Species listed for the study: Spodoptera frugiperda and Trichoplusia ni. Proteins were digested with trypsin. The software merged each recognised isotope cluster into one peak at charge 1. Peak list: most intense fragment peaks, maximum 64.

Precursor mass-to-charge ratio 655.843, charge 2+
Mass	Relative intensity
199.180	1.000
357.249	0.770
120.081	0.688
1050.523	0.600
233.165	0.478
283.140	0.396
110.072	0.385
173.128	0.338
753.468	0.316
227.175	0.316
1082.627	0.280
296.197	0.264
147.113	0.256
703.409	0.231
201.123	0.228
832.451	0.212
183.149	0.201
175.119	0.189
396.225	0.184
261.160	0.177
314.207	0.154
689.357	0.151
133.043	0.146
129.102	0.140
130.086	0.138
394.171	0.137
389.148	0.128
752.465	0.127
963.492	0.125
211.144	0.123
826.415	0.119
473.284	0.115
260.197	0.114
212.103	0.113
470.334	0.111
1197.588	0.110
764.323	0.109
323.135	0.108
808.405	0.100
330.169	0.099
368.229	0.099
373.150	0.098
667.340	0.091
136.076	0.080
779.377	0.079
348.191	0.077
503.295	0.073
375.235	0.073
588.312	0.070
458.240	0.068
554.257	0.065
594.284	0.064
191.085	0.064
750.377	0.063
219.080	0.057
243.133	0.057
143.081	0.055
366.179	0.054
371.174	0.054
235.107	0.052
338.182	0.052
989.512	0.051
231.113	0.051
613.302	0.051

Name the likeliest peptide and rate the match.
IFSMESIQSLR (0.99)

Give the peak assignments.
- imm. F, 120.081
- y9, 1050.523
- a2, 233.165
- y6, 703.409
- y7, 832.451
- y1, 175.119
- b2, 261.160
- y8, 963.492
- y10, 1197.588
- b3, 348.191
- y4, 503.295
- y3, 375.235

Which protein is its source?
Dipeptidyl peptidase 3 (LOC118282455, A0A9R0E2C0, Spodoptera frugiperda), residues 117 to 127; the same sequence is also encoded elsewhere (other genes: 1).

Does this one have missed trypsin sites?
The peptide contains none.

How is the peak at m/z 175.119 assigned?
Peak m/z 175.119 -> y1: the last residue (R), charge 1+.